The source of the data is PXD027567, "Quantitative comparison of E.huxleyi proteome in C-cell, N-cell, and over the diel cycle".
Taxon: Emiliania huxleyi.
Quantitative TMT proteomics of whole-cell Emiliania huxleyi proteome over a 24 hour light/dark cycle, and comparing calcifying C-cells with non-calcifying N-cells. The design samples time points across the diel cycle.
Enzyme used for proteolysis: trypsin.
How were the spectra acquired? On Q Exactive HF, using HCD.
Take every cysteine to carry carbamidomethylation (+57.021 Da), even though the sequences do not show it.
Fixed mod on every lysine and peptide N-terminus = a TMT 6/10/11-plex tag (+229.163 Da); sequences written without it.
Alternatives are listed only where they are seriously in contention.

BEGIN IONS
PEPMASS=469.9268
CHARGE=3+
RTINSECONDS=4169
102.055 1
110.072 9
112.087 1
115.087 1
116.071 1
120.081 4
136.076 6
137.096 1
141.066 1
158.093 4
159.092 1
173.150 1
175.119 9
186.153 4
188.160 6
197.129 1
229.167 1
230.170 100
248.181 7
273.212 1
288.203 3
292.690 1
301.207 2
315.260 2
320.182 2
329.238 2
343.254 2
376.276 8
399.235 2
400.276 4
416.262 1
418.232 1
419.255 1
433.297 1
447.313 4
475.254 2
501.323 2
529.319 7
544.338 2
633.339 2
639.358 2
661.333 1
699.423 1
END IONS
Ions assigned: y1 (376.276); y2 (447.313); y3²⁺ (292.690); b2 (418.232); b3 (475.254); b4 (661.333); a4 (633.339); imm. H (110.072); imm. Y (136.076); imm. W (159.092); cleaved tag (230.170)
Likeliest peptide: GMGWYHAK
Conf.: confident, 99%
Modified residues: only the fixed ones
Matched intensity: 62%
Stretches of unproven order: G1-M2